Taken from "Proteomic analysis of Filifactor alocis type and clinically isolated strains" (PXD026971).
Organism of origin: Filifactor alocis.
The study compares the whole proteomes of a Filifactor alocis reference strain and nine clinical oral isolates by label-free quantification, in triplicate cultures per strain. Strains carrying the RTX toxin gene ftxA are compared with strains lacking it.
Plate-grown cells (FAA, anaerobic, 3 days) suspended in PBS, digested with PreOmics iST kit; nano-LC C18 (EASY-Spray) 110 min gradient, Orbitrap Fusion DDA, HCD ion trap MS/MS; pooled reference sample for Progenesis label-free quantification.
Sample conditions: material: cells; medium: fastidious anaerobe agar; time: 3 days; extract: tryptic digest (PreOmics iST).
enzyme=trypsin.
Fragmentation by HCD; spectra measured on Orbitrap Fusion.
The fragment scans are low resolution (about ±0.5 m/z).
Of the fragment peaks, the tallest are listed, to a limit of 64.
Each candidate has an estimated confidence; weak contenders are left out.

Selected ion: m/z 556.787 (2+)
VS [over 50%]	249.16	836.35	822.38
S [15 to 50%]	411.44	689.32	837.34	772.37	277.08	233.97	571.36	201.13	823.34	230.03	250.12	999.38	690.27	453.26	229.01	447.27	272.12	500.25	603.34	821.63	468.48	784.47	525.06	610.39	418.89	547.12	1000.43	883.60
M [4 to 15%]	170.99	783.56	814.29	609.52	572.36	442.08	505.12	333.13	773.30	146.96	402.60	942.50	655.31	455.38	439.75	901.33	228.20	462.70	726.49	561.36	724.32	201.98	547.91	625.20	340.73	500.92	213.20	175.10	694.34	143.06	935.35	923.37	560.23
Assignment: LYM[Oxidation]EINVSK
Certainty: very strong, 99%
Formula: C49H81N11O16S
Explained intensity: 36%
Backbone bonds with an ion: 8 of 8
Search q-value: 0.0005
Taxon: Filifactor alocis
Residues the ladder does not order: none
Interpreted peaks: 249.16 (a2), 836.35 (y7), 689.32 (y6), 837.34 (y7 M+1), 277.08 (b2), 233.97 (y2), 999.38 (y8), 690.27 (y6 M+1), 447.27 (y4), 500.25 (y8++), 418.89 (y7++), 1000.43 (y8 M+1), 333.13 (y3), 146.96 (y1), 560.23 (y5)